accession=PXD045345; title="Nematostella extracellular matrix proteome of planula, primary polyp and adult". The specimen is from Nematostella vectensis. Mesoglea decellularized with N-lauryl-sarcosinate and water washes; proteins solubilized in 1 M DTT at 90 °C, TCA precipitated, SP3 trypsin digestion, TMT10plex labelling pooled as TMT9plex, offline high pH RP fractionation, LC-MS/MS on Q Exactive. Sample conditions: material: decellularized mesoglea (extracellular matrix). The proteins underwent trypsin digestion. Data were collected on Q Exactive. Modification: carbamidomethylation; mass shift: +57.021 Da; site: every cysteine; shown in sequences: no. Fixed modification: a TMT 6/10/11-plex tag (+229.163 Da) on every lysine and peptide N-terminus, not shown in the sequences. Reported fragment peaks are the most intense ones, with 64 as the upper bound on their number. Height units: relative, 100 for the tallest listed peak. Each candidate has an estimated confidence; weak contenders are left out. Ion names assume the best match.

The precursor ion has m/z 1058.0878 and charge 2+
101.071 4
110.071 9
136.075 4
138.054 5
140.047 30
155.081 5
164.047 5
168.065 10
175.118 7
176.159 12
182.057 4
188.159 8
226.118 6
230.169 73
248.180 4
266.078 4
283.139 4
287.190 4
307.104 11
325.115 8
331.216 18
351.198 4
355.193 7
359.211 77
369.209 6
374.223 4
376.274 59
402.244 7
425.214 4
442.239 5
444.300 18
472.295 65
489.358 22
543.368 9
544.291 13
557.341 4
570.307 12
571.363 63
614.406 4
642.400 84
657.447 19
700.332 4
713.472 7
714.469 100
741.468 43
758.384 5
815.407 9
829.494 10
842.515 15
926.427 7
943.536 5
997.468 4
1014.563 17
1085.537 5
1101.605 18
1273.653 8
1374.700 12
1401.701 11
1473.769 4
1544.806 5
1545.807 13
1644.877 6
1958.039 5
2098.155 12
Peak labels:
y1+ +K: 376.27
y2+ +L: 489.36
y4+ +PA: 657.45
y5+ +G: 714.47
y6+ +D: 829.49
y7+ +N: 943.54
y9+ +GT: 1101.61
y11+ +GD: 1273.65
y12+ +T: 1374.70
y13+ +V: 1473.77
y14+ +A: 1544.81
b1+ +E: 359.21
b2+ +I: 472.30
b3+ +V: 571.36
b4+ +A: 642.40
b5+ +V: 741.47
b6+ +T: 842.52
b8+ +GD: 1014.56
b12+: 1401.70
a1+: 331.22
a2+: 444.30
a3+: 543.37
a4+: 614.41
a5+: 713.47
int. GP: 155.08
int. GPA: 226.12
cleaved tag: 230.17
Suggested sequence: EIVAVTGDGTNDGPALK
Confidence in the match: 0.99
Chemical formula: C86[13C]8H157N21[15N]2O31
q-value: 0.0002
Source protein: Cation-transporting P-type ATPase N-terminal domain-containing protein (NEMVEDRAFT_v1g166011, A7S3I0)
Organism: Nematostella vectensis
Neutral mass: 2114.161 Da
Residues the ladder does not order: G7-D8, G9-T10, P14-A15